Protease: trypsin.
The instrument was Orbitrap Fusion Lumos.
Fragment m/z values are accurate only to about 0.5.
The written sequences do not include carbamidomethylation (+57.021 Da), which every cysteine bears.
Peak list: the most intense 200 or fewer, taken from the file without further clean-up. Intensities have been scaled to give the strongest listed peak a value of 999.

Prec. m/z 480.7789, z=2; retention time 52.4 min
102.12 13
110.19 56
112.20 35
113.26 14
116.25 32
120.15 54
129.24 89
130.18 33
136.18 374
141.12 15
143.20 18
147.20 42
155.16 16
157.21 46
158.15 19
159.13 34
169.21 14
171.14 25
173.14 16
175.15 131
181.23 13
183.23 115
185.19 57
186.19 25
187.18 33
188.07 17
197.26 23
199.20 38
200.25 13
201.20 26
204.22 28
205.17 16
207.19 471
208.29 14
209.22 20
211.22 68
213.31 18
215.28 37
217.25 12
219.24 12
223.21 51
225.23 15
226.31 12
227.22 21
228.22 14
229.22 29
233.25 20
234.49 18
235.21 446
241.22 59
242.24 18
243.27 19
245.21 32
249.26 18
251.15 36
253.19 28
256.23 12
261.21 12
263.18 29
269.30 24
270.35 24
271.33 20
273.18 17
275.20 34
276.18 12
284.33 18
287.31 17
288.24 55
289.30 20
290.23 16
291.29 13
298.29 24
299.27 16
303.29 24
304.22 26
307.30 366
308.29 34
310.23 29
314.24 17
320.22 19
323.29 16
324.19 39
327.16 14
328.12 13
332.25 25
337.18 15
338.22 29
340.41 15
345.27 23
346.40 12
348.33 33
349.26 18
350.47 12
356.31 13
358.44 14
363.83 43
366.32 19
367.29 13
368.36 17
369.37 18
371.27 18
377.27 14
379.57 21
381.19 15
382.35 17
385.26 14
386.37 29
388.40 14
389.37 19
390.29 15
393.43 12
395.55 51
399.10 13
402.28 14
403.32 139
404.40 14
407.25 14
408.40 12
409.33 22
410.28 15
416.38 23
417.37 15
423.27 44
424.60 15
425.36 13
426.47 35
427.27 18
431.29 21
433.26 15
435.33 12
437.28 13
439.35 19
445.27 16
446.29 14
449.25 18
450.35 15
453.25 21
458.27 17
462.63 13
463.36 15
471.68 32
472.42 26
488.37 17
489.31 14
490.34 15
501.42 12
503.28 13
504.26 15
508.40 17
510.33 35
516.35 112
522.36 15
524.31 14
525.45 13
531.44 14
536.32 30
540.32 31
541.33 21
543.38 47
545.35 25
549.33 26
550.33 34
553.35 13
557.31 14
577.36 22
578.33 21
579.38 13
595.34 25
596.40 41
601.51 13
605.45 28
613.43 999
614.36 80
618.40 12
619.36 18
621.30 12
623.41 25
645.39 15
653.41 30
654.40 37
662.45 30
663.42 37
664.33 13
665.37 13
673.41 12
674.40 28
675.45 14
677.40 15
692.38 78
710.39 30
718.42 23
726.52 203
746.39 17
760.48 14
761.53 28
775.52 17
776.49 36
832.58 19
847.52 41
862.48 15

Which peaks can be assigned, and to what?
175.15 → y1 +R
304.22 → y2 +E
403.32 → y3 +V
516.35 → y4 +I
613.43 → y5 +P
307.30 → y5^2
726.52 → y6 +L
235.21 → b2 +AY
348.33 → b3 +L
157.21 → y1-H2O
596.40 → y5-NH3
207.19 → a2
136.18 → immonium Y
404.40 → y3 iso1
614.36 → y5 iso1

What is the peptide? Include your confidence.
AYLPIVER (prob. 0.99)

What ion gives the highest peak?
m/z: 613.43 | Ion: y5 | Description: the last 5 residues (PIVER), charge 1+

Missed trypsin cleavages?
It has none.

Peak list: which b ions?
b2 and b3.